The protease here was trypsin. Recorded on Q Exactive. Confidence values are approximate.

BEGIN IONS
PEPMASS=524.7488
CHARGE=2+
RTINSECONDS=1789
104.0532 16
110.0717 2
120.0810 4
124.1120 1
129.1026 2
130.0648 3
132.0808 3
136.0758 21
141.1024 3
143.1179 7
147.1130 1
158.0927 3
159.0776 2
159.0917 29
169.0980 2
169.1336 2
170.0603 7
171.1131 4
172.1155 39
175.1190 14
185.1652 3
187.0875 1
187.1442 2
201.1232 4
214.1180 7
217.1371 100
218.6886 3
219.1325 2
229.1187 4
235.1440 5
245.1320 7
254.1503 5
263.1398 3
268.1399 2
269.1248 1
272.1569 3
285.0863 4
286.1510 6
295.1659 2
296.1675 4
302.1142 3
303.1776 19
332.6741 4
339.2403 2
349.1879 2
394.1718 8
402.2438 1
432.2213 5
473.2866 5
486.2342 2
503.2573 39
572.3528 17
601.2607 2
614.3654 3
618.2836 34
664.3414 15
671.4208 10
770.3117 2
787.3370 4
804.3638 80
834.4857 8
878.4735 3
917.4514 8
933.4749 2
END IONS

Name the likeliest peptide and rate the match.
MIWDAEQR
Estimated confidence: near certain, 99%
Runners-up: none found

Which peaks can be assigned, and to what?
104.0532  Imm-M
158.0927  y1-NH3
159.0917  Imm-W
175.1190  y1
217.1371  a2
245.1320  b2
286.1510  y2-NH3
302.1142  int. WD
303.1776  y2
394.1718  y6-NH3²⁺
432.2213  y3
486.2342  y4-NH3
503.2573  y4
601.2607  y5-NH3
618.2836  y5
787.3370  y6-NH3
804.3638  y6
917.4514  y7

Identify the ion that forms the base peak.
The ion observed at m/z 217.1371 is a2. It represents the first 2 residues (MI), charge 1+, minus CO.

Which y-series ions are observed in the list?
y1, y2, y3, y4, y5, y6 and y7.

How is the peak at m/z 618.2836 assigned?
At m/z 618.2836 the ion is y5, which denotes the last 5 residues (DAEQR), charge 1+.

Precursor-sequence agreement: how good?
The expected m/z is 524.7477, making the error +2.2 ppm.